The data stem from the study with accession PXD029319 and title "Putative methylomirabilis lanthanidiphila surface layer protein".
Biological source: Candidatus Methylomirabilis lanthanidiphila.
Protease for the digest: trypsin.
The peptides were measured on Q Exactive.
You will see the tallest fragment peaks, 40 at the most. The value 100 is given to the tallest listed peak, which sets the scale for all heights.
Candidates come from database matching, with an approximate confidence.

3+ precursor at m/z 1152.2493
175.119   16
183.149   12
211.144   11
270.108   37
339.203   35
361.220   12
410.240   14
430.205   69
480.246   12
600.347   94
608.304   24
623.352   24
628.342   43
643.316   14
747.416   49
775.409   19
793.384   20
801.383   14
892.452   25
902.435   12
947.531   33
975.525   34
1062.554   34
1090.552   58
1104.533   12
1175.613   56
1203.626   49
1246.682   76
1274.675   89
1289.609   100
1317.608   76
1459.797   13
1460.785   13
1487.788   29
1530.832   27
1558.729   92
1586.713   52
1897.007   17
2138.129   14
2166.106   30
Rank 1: no reliable match
Precursor neutral mass: 3453.726 Da